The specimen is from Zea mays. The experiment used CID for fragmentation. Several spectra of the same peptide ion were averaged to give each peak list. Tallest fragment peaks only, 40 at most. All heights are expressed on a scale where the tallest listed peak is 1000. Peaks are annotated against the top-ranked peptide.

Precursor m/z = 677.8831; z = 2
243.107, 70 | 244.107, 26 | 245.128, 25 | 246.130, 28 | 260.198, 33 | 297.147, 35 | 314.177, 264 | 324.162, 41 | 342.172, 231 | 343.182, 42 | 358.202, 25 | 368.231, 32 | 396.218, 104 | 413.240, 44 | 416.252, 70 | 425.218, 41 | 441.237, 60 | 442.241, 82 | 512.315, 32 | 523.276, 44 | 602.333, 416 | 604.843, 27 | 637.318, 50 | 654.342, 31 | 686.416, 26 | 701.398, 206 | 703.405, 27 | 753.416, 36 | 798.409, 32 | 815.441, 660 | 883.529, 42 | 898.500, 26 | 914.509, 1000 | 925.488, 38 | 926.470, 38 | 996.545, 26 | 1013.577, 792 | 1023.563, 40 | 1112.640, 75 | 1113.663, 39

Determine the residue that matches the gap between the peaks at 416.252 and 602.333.
The difference is 186.081, which corresponds to tryptophan (W), residue mass 186.079.

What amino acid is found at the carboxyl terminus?
R = arginine.

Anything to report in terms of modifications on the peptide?
Nope.

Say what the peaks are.
y4 at 416.252, y5 at 602.333, y6 at 701.398, y7 at 815.441, y8 at 914.509, y9 at 1013.577, y10 at 1112.640, b3 at 243.107, b4 at 342.172, b5 at 441.237, b7 at 654.342, b8 at 753.416, y7-NH3 at 798.409, y9-NH3 at 996.545, b4-H2O at 324.162, b6-NH3 at 523.276, b7-NH3 at 637.318, a4 at 314.177, a5 at 413.240, b3 isotope at 244.107

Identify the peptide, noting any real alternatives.
1. GANVVVNVWAVAR - almost certain, 99%

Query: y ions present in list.
y4, y5, y6, y7, y8, y9 and y10.

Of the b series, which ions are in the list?
b3, b4, b5, b7 and b8.

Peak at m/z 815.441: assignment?
Assignment for m/z 815.441: y7, i.e. the last 7 residues (NVWAVAR), charge 1+.